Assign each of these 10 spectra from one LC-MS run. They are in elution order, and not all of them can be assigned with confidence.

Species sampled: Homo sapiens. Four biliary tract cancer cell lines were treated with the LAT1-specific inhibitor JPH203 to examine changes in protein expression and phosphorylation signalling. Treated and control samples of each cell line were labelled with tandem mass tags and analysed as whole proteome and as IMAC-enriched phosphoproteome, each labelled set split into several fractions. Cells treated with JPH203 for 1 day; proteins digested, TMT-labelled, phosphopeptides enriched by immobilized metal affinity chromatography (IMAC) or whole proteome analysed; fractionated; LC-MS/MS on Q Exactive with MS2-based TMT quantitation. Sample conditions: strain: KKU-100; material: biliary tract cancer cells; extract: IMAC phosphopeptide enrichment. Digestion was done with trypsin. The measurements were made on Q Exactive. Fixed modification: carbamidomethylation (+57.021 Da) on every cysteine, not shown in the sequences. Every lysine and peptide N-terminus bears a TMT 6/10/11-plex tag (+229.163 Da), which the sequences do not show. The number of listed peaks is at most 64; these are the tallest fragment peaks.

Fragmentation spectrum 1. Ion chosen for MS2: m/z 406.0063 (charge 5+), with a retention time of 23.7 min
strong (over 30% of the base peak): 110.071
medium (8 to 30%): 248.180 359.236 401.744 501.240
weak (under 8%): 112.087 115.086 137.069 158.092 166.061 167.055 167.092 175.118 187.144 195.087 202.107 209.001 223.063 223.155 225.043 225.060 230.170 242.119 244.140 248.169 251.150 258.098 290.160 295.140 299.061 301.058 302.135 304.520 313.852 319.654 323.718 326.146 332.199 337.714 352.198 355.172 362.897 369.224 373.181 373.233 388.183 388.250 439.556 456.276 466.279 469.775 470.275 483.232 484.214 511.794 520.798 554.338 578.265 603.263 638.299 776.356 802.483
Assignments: none made
Sequence: none found

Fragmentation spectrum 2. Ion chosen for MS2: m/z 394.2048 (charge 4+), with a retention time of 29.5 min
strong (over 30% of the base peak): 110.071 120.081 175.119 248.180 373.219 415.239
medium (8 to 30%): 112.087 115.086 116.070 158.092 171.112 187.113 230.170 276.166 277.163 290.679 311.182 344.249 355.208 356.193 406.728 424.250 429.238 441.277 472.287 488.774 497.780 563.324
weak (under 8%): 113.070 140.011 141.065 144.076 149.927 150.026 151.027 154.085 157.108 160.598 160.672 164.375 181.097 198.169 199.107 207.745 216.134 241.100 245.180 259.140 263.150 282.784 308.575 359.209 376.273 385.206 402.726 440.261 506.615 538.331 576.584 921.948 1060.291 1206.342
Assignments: none made
Sequence: none found

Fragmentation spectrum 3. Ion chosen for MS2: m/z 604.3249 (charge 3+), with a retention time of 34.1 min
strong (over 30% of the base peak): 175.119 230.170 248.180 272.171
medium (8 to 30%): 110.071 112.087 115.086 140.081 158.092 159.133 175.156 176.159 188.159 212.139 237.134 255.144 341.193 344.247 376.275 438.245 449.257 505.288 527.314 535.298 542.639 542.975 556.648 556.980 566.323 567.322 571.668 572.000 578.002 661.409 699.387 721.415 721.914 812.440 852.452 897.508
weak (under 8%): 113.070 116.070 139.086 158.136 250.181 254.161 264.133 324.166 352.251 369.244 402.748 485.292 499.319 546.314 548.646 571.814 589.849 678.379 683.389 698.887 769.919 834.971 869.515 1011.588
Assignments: none made
Sequence: none found

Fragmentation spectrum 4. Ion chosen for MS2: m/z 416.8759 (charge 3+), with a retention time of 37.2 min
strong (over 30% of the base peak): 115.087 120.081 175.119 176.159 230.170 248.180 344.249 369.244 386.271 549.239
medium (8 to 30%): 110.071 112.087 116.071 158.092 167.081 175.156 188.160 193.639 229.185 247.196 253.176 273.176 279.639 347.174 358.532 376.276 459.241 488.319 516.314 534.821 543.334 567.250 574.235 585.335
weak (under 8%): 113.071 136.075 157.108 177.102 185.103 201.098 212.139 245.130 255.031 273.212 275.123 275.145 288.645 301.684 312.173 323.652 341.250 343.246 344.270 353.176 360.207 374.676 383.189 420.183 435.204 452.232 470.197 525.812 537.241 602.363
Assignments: none made
Sequence: unassigned

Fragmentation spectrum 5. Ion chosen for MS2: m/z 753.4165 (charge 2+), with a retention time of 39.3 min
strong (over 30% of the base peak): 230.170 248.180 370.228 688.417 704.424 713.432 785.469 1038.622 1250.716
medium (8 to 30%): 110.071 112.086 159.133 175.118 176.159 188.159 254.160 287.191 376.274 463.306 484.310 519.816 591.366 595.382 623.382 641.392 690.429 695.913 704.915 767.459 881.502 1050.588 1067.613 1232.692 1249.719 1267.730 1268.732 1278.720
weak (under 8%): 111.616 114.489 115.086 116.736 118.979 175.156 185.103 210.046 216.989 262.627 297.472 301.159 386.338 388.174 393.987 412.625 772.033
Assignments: none made
Sequence: none found

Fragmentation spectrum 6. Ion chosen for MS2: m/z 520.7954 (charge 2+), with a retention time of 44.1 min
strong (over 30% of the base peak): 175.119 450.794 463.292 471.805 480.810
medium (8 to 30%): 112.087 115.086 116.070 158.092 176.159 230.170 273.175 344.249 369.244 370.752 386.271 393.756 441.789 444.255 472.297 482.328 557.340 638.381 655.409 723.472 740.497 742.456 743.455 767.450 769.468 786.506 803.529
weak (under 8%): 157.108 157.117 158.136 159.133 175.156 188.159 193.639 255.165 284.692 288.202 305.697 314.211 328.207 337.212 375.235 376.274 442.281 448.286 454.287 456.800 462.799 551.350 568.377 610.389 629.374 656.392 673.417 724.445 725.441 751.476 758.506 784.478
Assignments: none made
Sequence: no confident match

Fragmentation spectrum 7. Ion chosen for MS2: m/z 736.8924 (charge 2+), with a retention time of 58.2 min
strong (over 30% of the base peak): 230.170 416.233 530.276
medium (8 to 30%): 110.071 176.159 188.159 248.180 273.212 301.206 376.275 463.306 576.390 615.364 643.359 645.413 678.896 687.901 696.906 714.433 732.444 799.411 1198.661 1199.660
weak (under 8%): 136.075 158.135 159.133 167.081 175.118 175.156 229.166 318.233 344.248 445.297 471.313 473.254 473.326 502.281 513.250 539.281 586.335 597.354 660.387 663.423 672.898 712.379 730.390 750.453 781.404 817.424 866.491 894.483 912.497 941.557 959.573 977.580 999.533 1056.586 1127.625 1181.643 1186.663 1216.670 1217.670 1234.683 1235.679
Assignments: none made
Sequence: not identified

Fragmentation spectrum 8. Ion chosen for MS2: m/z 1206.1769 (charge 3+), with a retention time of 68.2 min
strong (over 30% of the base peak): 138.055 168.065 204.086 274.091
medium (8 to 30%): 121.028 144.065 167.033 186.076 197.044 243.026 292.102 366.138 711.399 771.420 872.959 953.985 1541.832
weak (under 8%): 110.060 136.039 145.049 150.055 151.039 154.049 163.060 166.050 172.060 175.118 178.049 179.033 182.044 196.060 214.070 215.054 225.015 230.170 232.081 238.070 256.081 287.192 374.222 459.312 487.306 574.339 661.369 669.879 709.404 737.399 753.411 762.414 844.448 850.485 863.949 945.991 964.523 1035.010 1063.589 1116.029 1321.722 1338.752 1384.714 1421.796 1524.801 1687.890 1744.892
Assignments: none made
Sequence: no peptide assigned

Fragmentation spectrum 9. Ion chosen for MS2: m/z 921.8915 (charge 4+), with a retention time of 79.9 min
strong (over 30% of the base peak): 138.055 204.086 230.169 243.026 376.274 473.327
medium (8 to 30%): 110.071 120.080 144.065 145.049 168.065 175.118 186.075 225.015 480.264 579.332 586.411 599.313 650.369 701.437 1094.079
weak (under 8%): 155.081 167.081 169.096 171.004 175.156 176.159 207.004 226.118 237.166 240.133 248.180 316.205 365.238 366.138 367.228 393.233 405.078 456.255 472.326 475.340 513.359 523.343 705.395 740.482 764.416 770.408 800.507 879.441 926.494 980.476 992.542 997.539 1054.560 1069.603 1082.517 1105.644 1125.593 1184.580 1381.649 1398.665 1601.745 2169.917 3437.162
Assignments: none made
Sequence: unknown

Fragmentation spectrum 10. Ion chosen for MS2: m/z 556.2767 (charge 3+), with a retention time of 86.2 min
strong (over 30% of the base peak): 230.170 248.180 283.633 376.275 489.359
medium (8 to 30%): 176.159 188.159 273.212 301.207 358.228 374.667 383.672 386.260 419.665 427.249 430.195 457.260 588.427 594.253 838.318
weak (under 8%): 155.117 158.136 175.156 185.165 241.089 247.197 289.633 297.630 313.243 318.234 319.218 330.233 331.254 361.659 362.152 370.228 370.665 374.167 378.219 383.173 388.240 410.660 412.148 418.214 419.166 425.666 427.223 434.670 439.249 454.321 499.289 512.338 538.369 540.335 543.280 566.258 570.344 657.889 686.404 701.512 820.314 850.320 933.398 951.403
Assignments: none made
Sequence: not identified